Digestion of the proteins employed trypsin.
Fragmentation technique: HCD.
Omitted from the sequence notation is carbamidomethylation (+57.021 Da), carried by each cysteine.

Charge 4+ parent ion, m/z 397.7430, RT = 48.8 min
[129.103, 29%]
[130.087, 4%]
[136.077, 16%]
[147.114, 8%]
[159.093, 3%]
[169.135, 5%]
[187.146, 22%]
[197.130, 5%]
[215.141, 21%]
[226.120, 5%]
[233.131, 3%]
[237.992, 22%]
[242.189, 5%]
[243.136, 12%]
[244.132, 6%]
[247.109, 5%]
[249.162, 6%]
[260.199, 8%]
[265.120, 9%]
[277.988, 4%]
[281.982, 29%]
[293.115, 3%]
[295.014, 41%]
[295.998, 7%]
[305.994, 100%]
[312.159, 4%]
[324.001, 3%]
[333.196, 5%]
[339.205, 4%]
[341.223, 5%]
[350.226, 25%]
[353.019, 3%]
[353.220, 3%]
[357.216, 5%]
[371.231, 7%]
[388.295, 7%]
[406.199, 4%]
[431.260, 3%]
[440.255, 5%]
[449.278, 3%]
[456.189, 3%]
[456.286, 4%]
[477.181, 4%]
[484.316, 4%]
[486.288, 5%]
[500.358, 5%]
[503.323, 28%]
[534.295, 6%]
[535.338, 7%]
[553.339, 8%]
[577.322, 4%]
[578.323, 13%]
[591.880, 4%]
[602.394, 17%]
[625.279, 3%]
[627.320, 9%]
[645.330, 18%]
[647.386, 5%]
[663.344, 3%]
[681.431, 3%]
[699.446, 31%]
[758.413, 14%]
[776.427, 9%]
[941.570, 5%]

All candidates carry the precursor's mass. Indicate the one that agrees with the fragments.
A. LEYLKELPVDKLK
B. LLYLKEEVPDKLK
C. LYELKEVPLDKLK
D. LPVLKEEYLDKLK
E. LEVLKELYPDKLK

The answer is A. For the b and y ions, the match counts are 15 for A, 6 for B, 10 for C, 4 for D and 6 for E.

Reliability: 99%
Peak assignments: y1-18 at 129.103 | y1-17 at 130.087 | immonium Y at 136.077 | y1 at 147.114 | a2 at 215.141 | y2-18 at 242.189 | b2 at 243.136 | y2 at 260.199 | int PVD at 312.159 | y6-18^2+ at 341.223 | y6^2+ at 350.226 | int LKE-18 at 353.220 | int DKL at 357.216 | int LKE at 371.231 | y3 at 388.295 | b3 at 406.199 | int PVDK at 440.255 | y11^3+ at 449.278 | int VDKL at 456.286 | int LKEL at 484.316 | y4 at 503.323 | int EYLK at 534.295 | y9^2+ at 535.338 | int PVDKL at 553.339 | y10^2+ at 591.880 | y5 at 602.394 | b5 at 647.386 | y6-18 at 681.431 | y6 at 699.446 | b6-18 at 758.413 | b6 at 776.427 | y8 at 941.570